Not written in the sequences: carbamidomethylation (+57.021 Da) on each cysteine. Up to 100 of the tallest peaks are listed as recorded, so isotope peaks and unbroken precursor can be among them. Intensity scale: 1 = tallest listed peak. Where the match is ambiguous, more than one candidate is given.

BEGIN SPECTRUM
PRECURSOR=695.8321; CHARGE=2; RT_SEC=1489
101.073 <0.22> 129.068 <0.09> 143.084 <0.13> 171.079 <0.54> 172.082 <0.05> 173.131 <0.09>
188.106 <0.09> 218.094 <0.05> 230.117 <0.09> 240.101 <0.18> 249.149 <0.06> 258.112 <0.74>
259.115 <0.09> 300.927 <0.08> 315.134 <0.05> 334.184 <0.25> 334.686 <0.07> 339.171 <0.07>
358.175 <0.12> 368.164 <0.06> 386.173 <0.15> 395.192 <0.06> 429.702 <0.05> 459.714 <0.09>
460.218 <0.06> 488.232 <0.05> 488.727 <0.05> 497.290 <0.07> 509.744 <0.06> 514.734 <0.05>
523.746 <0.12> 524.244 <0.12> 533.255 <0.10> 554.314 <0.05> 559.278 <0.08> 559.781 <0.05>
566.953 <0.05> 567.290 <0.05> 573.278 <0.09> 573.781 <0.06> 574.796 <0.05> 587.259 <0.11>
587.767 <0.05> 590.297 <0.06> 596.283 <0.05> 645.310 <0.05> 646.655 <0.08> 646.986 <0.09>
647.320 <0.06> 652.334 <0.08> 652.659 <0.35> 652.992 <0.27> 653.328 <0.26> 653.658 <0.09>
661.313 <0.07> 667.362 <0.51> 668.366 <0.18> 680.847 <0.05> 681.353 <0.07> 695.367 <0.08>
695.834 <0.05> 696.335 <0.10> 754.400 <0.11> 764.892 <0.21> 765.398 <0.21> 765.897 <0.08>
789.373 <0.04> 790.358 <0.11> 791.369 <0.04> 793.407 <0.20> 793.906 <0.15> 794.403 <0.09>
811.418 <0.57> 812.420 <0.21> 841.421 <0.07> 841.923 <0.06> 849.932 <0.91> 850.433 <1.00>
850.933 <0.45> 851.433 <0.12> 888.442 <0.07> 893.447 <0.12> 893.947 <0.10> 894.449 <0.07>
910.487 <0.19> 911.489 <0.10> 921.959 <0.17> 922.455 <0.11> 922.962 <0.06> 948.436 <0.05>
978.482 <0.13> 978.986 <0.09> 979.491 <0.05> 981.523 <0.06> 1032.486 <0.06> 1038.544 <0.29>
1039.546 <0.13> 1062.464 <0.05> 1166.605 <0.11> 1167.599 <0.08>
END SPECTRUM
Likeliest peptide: SLQNEESYHQR
Estimated probability: 90%
Other contenders: none in contention
Modifications: none
Calculated mass: 1389.6273 Da
Bonds covered: 2 of 10
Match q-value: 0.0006
Protein match: LysR family transcriptional regulator (BTBSAS_50121, A0A1D2LPE4)
Organism: Brochothrix thermosphacta
Order not shown by the fragments: S1-Q3, E5-R11
Fragment annotation: 101.07 imm Q, 173.13 a2, 587.26 y9-NH3^2+, 695.83 precursor^2+, 948.44 y7, 1062.46 y8

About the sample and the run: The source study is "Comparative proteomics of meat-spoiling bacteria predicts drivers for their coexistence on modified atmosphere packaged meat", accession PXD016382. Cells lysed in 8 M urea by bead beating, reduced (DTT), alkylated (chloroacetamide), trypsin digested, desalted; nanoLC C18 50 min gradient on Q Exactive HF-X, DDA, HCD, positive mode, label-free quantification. The sample: material: bacterial cells; medium: meat simulation medium; time: exponential growth phase. Protease: trypsin. Note that the data were acquired on Q Exactive HF-X with HCD fragmentation.